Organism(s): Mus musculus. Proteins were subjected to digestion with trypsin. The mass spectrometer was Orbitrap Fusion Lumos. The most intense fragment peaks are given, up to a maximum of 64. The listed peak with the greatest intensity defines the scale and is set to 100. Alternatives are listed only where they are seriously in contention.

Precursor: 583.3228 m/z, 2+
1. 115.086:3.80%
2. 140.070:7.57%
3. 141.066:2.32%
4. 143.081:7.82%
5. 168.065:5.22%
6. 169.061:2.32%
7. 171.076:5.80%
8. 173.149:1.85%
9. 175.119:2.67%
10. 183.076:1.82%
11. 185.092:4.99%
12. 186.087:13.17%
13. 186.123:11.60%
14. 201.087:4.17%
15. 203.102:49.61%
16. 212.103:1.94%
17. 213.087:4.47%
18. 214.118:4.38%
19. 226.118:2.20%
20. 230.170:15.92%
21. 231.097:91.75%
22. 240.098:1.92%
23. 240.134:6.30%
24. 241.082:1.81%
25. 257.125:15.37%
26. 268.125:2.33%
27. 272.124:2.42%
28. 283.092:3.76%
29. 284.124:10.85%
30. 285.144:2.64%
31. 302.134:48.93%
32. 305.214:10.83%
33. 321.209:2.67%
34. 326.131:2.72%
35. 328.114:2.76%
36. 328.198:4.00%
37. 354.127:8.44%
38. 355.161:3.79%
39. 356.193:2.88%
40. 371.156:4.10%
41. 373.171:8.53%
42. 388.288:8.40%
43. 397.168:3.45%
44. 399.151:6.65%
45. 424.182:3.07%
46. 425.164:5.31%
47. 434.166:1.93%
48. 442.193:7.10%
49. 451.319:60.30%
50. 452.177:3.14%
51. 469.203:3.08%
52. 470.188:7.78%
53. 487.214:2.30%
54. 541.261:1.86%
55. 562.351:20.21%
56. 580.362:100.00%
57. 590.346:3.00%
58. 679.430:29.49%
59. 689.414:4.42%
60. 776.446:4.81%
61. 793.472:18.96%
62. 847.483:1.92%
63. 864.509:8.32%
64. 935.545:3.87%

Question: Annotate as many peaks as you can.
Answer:
mz,ion
451.319,y1 +K(+304.21)
580.362,y2 +E
679.430,y3 +V
793.472,y4 +N
864.509,y5 +A
935.545,y6 +A
231.097,b2 +TE
302.134,b3 +A
373.171,b4 +A
487.214,b5 +N
562.351,y2-H2O
776.446,y4-NH3
847.483,y5-NH3
213.087,b2-H2O
284.124,b3-H2O
355.161,b4-H2O
469.203,b5-H2O
470.188,b5-NH3
203.102,a2
115.086,internal AA-CO
143.081,internal AA
183.076,internal EA-H2O
186.087,internal AN
186.123,internal NV-CO
201.087,internal EA
214.118,internal NV
257.125,internal AAN
272.124,internal EAA
356.193,internal AANV
305.214,intact tag

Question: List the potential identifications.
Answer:
#1 TEAANVEK(+304.21), probability 0.99

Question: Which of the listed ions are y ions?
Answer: y1, y2, y3, y4, y5 and y6.

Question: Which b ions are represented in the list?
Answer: b2, b3, b4 and b5.

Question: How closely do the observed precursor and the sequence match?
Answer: Calculation gives m/z 583.3228, hence an error of -0.1 ppm.